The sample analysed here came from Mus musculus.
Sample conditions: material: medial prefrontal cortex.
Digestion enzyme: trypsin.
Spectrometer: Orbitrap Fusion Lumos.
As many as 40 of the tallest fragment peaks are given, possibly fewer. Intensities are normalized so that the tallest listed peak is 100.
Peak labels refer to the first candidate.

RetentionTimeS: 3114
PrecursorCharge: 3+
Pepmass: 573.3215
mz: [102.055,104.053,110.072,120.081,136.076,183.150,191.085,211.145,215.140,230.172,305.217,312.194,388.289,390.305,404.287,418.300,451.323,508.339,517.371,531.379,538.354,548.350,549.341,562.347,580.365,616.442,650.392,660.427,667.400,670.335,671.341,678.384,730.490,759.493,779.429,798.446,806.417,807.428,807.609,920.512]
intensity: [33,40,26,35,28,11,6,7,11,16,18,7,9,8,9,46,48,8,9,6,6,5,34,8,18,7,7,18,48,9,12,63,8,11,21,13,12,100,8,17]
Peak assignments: 102.055 [immonium E], 104.053 [immonium M], 305.217 [cleaved tag], 390.305 [a1], 418.300 [b1], 451.323 [y1], 549.341 [b2], 580.365 [y2], 650.392 [a3], 667.400 [y3], 678.384 [b3], 779.429 [a4], 798.446 [y4], 807.428 [b4], 920.512 [b5]
Shortlist:
- [TMTpro]-LMEEIMSEK[TMTpro]	0.99
Modifications: a TMTpro tag on the N-terminus and a TMTpro tag on K9 | Theoretical neutral mass: 1716.9287 Da | Precursor mass error: +8.1 ppm | Matched intensity: 64% | Protein match: Probable ATP-dependent RNA helicase DDX5 (Ddx5, Q61656) | Taxon: Mus musculus | Measured neutral mass: 1716.943 Da